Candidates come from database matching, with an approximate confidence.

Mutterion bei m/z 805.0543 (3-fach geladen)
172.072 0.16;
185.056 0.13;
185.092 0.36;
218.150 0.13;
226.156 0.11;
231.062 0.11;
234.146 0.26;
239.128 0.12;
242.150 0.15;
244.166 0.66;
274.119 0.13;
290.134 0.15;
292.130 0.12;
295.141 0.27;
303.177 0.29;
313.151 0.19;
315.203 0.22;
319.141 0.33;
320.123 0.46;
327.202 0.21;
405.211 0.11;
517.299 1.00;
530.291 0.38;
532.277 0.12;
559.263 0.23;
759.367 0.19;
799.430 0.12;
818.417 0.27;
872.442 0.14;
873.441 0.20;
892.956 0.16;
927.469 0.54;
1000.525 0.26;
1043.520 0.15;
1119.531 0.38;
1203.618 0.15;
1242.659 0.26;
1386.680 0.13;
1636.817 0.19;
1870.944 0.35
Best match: DDPSQSANVLGEAQ[+0.9840]KLNDSQAPK
How sure: 0.45
Not ruled out: DDPSQSAN[+0.9840]VLGEAQKLNDSQAPK - 0.30; DDPSQ[+0.9840]SANVLGEAQKLNDSQAPK - 0.05; anything else - 0.20
Protein match: Immunoglobulin G-binding protein A (spa, P38507)
Protein positions: 70-92
Protein's organism: Staphylococcus aureus
Matched peaks (top candidate): y2+ (244.166), y3+ (315.203), y5+ (530.291), y7+ (759.367), y8+ (872.442), y9+ (1000.525), y13+ (1386.680), y18+ (1870.944), y20++ (1043.520), b2+ (231.062), y2-H2O+ (226.156), y18-NH3++ (927.469), internal PSQ-H2O (295.141), internal PSQ (313.151), internal NVL (327.202)

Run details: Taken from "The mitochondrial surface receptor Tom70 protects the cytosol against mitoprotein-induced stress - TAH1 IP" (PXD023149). Taxonomy: Saccharomyces cerevisiae. Sample conditions: material: cell lysate; extract: GFP-Trap immunoprecipitate. Peptides were produced with trypsin as the protease. For these measurements the instrument was Q Exactive HF. Fragment peaks have been charge-reduced to 1+ wherever their charge could be determined.